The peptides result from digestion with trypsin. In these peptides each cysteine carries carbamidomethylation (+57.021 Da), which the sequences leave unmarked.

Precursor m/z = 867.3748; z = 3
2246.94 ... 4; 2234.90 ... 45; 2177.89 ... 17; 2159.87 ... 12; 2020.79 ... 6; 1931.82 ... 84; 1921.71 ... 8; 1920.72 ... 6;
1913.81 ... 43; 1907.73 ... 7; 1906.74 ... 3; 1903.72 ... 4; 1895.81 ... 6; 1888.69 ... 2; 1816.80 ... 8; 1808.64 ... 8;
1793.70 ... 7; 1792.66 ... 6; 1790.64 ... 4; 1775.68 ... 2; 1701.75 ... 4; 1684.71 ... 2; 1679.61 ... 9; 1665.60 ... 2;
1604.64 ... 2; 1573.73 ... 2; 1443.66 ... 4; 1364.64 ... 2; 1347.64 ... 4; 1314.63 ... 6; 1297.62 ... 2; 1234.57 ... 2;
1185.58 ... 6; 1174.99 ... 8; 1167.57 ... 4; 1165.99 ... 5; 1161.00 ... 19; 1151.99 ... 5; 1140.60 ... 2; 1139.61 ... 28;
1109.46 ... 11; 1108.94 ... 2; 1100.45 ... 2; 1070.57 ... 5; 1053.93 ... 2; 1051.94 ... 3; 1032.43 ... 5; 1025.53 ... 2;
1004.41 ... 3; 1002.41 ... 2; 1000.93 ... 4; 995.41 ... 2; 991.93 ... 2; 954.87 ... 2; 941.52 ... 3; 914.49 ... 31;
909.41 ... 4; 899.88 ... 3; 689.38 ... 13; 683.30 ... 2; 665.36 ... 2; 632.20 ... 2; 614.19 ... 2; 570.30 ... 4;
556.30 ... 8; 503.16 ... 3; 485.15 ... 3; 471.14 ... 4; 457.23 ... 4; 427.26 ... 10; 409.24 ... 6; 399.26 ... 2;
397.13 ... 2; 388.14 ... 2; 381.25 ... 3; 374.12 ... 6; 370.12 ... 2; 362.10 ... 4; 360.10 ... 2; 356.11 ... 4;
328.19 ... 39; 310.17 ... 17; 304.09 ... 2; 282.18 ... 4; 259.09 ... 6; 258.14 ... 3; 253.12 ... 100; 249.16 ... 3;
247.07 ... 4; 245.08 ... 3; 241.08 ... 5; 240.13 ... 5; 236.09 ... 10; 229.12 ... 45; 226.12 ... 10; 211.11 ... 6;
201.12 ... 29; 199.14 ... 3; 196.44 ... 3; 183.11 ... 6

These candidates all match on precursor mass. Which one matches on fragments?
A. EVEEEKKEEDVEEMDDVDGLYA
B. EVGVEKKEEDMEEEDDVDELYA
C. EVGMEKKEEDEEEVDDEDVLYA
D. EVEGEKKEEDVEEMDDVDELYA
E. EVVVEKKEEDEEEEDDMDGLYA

E

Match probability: 0.99
Peak labels:
ion	m/z
y2	253.12
b16	1931.82
b19	2234.90
b2	229.12
b16-H2O	1913.81
b3	328.19
a2	201.12
b18	2177.89
b3-H2O	310.17
b18-H2O	2159.87
b19-NH3++	1109.46
b4	427.26
b15	1816.80
b5	556.30
int. EE	259.09
b4-H2O	409.24
b10	1185.58
b2-H2O	211.11
b11	1314.63
int. EED	374.12
b20-NH3++	1165.99
b9	1070.57
int. EK-H2O	240.13
int. EE-H2O	241.08
b14	1701.75
int. DM	247.07
int. EED-H2O	356.11
b12	1443.66
b10-H2O	1167.57
int. DDM	362.10
int. VV	199.14
int. EK	258.14
int. EEDE	503.16
int. ED	245.08
b15-H2O++	899.88
b8	941.52
int. EEE	388.14
int. MDG	304.09
int. EEE-H2O	370.12
b19-H2O++	1108.94
a4	399.26
b14-NH3	1684.71
int. EDD	360.10
b11-NH3	1297.62